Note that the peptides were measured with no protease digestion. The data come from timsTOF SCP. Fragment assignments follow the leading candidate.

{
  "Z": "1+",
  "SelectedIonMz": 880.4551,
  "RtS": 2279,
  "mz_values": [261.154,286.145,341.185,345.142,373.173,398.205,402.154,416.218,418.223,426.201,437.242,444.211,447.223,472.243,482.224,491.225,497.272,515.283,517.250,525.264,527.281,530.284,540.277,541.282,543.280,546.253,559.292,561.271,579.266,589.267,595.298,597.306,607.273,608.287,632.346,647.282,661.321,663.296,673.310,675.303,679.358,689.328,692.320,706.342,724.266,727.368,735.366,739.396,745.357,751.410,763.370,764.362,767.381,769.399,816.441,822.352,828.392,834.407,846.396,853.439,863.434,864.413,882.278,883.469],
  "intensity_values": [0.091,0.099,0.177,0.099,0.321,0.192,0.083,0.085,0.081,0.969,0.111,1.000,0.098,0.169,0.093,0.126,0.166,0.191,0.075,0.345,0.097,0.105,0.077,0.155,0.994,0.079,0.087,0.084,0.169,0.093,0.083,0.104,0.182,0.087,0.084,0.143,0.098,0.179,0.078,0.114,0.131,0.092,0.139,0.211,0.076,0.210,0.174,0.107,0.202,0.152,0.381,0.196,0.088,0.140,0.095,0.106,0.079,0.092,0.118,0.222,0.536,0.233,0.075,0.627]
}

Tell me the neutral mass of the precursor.
Evaluating 1 × (m/z − 1.00728) gives 879.448 Da.

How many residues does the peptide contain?
Residues: 9.

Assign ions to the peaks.
437.242 = y4 | 286.145 = b3 +AVD | 373.173 = b4 +S | 444.211 = b5 +A | 543.280 = b6 +V | 706.342 = b7 +Y | 763.370 = b8 +G | 692.320 = y7-H2O | 426.201 = b5-H2O | 525.264 = b6-H2O | 745.357 = b8-H2O | 416.218 = a5 | 515.283 = a6 | 735.366 = a8 | 764.362 = b8 M+1

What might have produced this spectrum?
1. AVDSAVYGV - 0.99

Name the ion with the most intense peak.
m/z: 444.211 | Ion: b5 | Description: the first 5 residues (AVDSA), charge 1+

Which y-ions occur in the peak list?
y4.

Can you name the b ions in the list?
b3, b4, b5, b6, b7 and b8.